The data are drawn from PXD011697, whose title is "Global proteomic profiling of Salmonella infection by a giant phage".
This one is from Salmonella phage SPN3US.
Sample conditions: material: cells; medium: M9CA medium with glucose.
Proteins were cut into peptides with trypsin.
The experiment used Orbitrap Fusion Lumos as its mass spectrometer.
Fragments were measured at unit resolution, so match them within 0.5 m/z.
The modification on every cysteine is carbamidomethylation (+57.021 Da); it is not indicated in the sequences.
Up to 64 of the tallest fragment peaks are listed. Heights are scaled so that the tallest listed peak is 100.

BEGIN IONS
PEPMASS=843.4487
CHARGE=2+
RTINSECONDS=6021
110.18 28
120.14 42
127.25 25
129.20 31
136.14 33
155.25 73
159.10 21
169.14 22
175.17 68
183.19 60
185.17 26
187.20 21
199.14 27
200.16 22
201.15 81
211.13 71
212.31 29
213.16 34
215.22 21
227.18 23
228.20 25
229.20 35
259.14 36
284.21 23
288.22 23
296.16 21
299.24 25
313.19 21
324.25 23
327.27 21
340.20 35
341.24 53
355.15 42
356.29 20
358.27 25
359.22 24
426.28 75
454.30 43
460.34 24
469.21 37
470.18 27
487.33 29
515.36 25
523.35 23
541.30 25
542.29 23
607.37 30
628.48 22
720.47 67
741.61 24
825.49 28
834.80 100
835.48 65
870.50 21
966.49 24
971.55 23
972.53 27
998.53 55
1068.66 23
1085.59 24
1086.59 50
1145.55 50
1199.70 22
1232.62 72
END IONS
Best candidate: (+26)-KGELSFYDIFTLAR (prob. 0.80); else something unlisted (prob. 0.20)
Observed mass: 1684.883 Da
Peak labels: 120.14 immonium F, 127.25 a1, 136.14 immonium Y, 155.25 b1, 175.17 y1, 228.20 y2-H2O, 313.19 a3, 324.25 b3-NH3, 341.24 b3, 359.22 y3, 426.28 a4 or b7++, 454.30 b4, 460.34 y4, 523.35 b5-H2O, 541.30 b5, 607.37 y5, 720.47 y6, 834.80 p-H2O++, 835.48 y7, 966.49 b8, 998.53 y8, 1145.55 y9, 1232.62 y10